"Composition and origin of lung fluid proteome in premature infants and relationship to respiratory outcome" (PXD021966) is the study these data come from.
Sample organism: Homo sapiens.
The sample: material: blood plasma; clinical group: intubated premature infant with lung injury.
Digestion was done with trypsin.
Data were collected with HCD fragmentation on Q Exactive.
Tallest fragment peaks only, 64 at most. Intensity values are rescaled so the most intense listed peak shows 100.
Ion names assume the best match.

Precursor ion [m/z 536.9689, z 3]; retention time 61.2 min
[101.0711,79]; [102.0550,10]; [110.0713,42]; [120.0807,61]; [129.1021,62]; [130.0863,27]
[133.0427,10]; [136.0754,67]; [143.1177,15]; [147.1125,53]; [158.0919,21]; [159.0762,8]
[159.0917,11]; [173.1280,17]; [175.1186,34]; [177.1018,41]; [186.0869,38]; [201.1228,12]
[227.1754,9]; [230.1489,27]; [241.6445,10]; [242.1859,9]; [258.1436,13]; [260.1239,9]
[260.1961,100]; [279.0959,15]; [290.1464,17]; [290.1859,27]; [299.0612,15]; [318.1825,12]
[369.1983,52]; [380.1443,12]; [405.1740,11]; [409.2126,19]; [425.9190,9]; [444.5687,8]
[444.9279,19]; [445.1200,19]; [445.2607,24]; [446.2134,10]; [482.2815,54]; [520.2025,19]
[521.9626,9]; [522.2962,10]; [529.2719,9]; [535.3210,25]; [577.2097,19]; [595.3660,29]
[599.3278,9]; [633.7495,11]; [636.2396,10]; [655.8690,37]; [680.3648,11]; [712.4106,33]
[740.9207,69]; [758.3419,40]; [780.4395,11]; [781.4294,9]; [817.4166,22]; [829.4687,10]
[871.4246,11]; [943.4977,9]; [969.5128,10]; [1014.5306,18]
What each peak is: [(101.0711, "a1+"), (740.9207, "y13++"), (136.0754, "immonium Y"), (482.2815, "y4+"), (369.1983, "y3+"), (110.0713, "immonium H"), (186.0869, "b2+"), (655.8690, "y11++"), (175.1186, "y1+"), (712.4106, "y12++"), (595.3660, "y5+"), (158.0919, "a2+"), (1014.5306, "b9+"), (279.0959, "internal-DY"), (780.4395, "b7+"), (241.6445, "y4++"), (829.4687, "y7+"), (599.3278, "y10++"), (227.1754, "internal-LL"), (943.4977, "b8+")]
Possible sequences:
1. [Carbamidomethyl]-AGLLRPDYALLGHR, probability 85%
PTMs: carbamidomethylation on the N-terminus
Monoisotopic mass: 1607.8896 Da
Matched intensity: 42%
Cleavages seen: 10 of 13
From protein: N-acetylmuramoyl-L-alanine amidase (PGLYRP2, Q96PD5)